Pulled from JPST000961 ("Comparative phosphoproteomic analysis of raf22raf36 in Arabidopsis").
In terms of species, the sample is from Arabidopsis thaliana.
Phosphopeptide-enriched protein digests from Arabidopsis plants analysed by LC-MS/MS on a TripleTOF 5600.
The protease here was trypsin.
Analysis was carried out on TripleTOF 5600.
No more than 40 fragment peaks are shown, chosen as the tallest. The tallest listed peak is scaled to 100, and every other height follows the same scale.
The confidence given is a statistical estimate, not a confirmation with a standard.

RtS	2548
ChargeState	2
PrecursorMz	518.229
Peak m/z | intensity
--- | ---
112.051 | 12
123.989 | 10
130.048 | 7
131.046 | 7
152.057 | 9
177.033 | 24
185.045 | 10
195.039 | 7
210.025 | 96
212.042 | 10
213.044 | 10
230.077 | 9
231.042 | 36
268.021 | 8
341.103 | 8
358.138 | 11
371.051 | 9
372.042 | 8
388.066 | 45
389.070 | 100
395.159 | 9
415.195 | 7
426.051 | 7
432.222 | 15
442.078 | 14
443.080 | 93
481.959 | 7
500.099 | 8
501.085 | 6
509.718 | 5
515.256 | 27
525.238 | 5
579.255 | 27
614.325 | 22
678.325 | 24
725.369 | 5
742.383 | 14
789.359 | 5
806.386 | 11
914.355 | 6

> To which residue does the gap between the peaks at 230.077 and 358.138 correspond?
With a residue mass of 128.059, glutamine (Q) matches the gap of 128.061.

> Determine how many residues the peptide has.
Its length is 8 residues.

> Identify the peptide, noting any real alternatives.
DNQVM[+15.9949]QER - secure, 99%

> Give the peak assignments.
  515.26 y4-CH4SO
  579.26 y4
  678.33 y5
  614.33 y5-CH4SO
  432.22 y3
  742.38 y6-CH4SO
  806.39 y6
  358.14 b3
  230.08 b2
  415.20 y3-NH3
  789.36 y6-NH3
  509.72 prec-NH3^2+

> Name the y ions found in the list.
y3, y4, y5 and y6.

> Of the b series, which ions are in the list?
b2 and b3.

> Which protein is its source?
Putative elongation factor TypA-like SVR3, chloroplastic (SVR3, F4K410), residues 111 to 118; the same sequence is also encoded elsewhere (other genes: 2).